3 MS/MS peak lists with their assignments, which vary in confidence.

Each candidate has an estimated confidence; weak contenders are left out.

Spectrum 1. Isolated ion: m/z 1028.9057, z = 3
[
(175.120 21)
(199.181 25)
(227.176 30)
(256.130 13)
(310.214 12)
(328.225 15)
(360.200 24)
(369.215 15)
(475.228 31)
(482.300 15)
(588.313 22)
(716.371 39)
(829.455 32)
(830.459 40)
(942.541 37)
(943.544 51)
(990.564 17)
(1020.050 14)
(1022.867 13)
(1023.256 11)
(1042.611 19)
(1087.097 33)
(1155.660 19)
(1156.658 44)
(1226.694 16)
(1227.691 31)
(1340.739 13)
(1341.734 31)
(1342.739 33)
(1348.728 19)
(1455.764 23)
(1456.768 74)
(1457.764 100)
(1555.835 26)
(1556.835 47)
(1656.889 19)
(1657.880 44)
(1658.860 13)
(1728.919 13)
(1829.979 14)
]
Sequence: unassigned
Observed mass: 3083.695 Da

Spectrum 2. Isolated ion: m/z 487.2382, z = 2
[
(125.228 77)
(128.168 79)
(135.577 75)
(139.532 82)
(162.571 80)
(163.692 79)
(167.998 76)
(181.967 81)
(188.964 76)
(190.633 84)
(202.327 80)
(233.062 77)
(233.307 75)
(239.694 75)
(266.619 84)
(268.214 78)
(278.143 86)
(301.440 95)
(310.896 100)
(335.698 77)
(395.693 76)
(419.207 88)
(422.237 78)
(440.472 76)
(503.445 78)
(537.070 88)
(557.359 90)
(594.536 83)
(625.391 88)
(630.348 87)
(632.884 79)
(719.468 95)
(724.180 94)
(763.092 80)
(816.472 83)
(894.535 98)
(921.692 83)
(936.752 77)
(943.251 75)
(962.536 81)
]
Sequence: MPDSPAEVK, possible
Observed mass: 972.462 Da
Annotation: 630.348 (y(6))

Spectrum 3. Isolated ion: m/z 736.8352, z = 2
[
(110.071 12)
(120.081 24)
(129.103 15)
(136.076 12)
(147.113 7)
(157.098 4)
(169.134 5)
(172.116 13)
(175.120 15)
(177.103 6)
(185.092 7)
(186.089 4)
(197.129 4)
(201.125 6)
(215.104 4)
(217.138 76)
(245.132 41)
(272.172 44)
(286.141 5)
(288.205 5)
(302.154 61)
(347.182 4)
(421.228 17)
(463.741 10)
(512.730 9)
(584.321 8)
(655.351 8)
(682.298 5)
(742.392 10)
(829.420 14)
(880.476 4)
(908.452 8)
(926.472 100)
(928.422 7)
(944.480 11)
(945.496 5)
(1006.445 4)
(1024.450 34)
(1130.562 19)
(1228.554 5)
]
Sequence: no peptide assigned
Observed mass: 1471.656 Da

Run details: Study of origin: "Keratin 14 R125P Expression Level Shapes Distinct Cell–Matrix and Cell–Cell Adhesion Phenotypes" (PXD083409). This sample is of Homo sapiens origin. Recorded for this sample: material: integrin adhesion complexes from keratinocytes; time: 72 h culture; extract: DTBP-crosslinked integrin adhesion complex isolation, in-gel trypsin digestion. Protease: trypsin. Spectra from Q Exactive HF.